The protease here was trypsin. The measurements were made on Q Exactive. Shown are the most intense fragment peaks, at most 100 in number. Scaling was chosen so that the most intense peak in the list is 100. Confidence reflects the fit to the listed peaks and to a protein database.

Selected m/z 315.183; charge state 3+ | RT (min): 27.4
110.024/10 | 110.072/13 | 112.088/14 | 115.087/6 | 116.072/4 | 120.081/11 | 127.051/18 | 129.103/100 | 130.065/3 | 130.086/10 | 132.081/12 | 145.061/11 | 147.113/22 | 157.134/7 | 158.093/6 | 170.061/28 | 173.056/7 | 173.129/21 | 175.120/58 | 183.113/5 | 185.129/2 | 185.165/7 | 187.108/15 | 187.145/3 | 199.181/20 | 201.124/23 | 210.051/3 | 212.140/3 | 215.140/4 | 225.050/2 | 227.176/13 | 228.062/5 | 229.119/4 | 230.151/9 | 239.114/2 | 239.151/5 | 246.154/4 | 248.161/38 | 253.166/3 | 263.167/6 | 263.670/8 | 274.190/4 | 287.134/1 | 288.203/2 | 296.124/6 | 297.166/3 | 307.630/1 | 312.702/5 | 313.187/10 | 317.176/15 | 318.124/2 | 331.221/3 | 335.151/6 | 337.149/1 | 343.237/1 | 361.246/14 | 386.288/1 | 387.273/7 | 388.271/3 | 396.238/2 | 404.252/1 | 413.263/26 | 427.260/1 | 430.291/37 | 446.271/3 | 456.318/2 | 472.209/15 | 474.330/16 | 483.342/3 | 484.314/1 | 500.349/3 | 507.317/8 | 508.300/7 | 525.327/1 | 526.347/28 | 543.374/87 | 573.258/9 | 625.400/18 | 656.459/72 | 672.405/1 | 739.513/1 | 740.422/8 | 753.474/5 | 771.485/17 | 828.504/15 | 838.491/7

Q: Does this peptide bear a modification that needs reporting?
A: No, there is none to report.

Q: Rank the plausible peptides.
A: DGDILVRR
Estimated confidence: confident, 99%

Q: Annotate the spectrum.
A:
y1 175.120
y2 331.221
y3 430.291
y4 543.374
y5 656.459
y6 771.485
y7 828.504
b2 173.056
y1-17 158.093
y3-17 413.263
y4-17 526.347
y6-18 753.474
a2 145.061
immonium R-17 112.088